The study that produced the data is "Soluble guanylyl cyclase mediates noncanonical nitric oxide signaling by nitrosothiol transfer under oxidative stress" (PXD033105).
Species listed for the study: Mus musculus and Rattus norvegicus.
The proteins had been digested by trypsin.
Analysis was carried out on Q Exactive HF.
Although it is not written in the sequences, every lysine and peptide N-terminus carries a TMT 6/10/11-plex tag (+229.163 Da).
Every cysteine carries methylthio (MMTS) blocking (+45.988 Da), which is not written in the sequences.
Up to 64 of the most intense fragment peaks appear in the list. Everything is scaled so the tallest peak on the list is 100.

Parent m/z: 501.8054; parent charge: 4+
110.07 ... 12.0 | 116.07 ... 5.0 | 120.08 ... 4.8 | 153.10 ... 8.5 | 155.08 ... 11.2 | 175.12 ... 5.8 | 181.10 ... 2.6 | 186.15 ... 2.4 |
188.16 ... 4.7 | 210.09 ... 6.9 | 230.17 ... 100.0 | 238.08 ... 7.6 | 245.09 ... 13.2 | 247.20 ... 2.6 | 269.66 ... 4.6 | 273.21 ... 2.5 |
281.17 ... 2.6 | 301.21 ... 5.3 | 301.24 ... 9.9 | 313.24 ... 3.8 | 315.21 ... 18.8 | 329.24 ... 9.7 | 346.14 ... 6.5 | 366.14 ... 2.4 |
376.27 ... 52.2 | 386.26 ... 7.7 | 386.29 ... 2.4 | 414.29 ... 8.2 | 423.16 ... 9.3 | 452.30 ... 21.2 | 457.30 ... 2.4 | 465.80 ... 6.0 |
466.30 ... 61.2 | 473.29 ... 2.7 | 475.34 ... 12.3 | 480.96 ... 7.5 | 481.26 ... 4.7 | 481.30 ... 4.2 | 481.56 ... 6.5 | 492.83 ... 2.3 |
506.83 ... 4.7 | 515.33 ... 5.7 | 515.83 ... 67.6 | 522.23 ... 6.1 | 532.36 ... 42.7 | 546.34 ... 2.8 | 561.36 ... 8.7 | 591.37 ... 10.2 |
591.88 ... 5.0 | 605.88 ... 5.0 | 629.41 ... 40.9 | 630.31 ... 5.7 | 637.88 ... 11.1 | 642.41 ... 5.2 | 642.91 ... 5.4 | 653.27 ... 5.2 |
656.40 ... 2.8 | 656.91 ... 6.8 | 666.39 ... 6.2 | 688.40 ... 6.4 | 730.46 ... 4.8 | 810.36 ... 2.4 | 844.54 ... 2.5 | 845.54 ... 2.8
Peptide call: VGSTKVPM(ox)TPGVK, almost certain
Theoretical neutral mass: 2003.2058 Da
Precursor mass error: -6.6 ppm
Cleavages seen: 10 of 12
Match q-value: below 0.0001
Order not fixed by the main ion series: T4-K5, P7-M8
Identified fragments:
376.27	y1 +K
475.34	y2 +V
532.36	y3 +G
629.41	y4 +P
315.21	y4²⁺
730.46	y5 +T
329.24	b1 +V
386.26	b2 +G
473.29	b3 +S
466.30	b5²⁺ +TK
515.83	b6²⁺ +V
637.88	b8²⁺ +PM(ox)
688.40	b9²⁺ +T
515.33	y3-NH3
457.30	b5-H2O²⁺
506.83	b6-H2O²⁺
301.24	a1
155.08	int PG
245.09	int PM(ox)
346.14	int PM(ox)T
546.34	int STK
230.17	tag ion